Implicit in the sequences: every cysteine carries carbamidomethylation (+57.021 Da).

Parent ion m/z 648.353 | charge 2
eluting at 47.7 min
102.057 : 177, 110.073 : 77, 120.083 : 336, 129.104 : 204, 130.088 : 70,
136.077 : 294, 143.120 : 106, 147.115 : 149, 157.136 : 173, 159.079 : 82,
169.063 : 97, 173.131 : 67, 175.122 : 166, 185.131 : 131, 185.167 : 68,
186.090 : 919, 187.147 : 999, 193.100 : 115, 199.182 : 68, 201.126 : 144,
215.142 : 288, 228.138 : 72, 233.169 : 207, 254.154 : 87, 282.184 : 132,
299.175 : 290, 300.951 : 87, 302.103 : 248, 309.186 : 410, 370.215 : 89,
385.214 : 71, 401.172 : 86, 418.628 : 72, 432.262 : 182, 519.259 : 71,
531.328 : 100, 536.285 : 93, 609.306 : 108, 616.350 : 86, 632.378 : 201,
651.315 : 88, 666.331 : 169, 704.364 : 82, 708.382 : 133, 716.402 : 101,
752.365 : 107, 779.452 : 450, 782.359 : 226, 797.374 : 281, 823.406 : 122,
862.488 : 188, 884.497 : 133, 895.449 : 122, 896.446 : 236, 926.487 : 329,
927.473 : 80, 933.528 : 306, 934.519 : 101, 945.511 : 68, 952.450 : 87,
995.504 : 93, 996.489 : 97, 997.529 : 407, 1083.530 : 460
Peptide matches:
1) ANIAM(ox)FTVGTVR 0.99
Mods: oxidation on M5 | Calculated monoisotopic mass: 1294.6704 Da | Protein match: RNA polymerase subunit sigma-70 (CKN69_02605, A0A2R8A4C1) | Neutral mass: 1294.691 Da
Fragment matches:
| m/z | ion |
|---|---|
| 120.083 | imm. F |
| 169.063 | b2-NH3 |
| 175.122 | y1 |
| 186.090 | b2 |
| 299.175 | b3 |
| 370.215 | b4 |
| 432.262 | y4 |
| 531.328 | y5 |
| 616.350 | precursor-CH4SO++ |
| 632.378 | y6 |
| 779.452 | y7 |
| 862.488 | y8-CH4SO |
| 926.487 | y8 |
| 933.528 | y9-CH4SO |
| 997.529 | y9 |
Probably co-isolated: DGEVVMFENTR/2 at m/z 648.81, with b3 302.103, b4 401.172, y4 519.259, y5 666.331, y6 797.374, y7 896.446

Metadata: Recorded for this sample: material: bacterial cells; medium: meat simulation medium; time: exponential growth phase. Proteins were digested with trypsin. Acquired on Q Exactive HF-X with HCD.